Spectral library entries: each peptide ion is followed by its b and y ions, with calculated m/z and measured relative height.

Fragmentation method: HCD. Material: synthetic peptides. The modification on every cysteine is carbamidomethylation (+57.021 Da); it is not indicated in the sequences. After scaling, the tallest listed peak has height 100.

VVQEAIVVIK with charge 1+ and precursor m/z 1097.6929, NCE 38
147.1128(11.3) y1
199.1441(27.6) b2
260.1969(19.0) y2
327.2027(41.7) b3
359.2653(11.0) y3
456.2453(46.3) b4
458.3337(20.6) y4
527.2824(100.0) b5
640.3665(49.1) b6
739.4349(14.2) b7

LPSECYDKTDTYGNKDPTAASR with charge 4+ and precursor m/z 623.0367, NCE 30
175.1190(3.6) y1
211.1441(14.3) b2
262.1510(3.6) y2
301.6665(43.7) y6++
333.1881(8.3) y3
359.1799(3.9) y7++
404.2252(18.3) y4
423.2274(5.1) y8++
427.2187(4.1) b4
480.2489(3.7) y9++
505.2729(13.5) y5
508.7596(9.9) y10++
587.2494(3.5) b5
602.3256(96.9) y6
605.2582(7.4) b10++
629.9404(11.9) b16+++
634.9658(3.8) y17+++
640.8151(19.5) y12++
688.3093(12.8) y18+++
698.3286(9.0) y13++
717.3526(24.4) y7
731.3235(14.6) y19+++
748.8524(9.2) y14++
760.3342(52.1) y20+++
792.6851(100.0) y21+++
812.8999(8.0) y15++
865.3397(4.3) b7
870.4134(7.0) y16++
944.4069(10.2) b16++
951.9451(4.1) y17++
1031.9603(4.6) y18++

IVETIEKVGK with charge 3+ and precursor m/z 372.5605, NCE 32
147.1128(28.7) y1
204.1343(68.6) y2
213.1598(22.2) b2
280.6738(1.7) y5++
303.2027(69.4) y3
337.2158(13.3) y6++
342.2024(4.2) b3
387.7396(12.8) y7++
431.2976(56.2) y4
443.2500(42.2) b4
560.3402(100.0) y5
673.4243(45.0) y6
774.4720(57.4) y7
903.5146(19.1) y8

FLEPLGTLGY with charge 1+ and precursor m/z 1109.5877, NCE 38
182.0812(16.5) y1
239.1026(21.6) y2
261.1598(100.0) b2
352.1867(17.8) y3
390.2024(23.7) b3
453.2344(7.7) y4
487.2551(8.9) b4
510.2558(1.8) y5
623.3399(2.4) y6
657.3607(2.3) b6
720.3926(12.0) y7
758.4083(1.6) b7

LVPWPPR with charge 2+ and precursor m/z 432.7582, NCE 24
175.1190(1.3) y1
213.1598(8.1) b2
272.1717(0.4) y2
278.1555(0.6) y4++
310.2125(0.4) b3
326.6819(100.0) y5++
369.2245(39.7) y3
376.2161(0.4) y6++
555.3038(4.4) y4
652.3566(33.5) y5

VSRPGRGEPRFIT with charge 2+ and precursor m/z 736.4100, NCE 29
343.2088(32.7) b3
546.8047(15.7) b10++
565.3093(8.5) y10++
633.3719(100.0) y5
653.3842(12.3) b6
676.8809(48.8) b12++
710.4056(17.0) b7
819.4359(11.5) y7
839.4482(59.3) b8
1129.6113(19.1) y10

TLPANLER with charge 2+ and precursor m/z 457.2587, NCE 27
175.1190(2.4) y1
215.1390(11.0) b2
304.1616(0.8) y2
350.1928(100.0) y6++
406.7349(0.6) y7++
417.2456(1.5) y3
531.2885(11.0) y4
602.3256(11.3) y5
699.3784(67.3) y6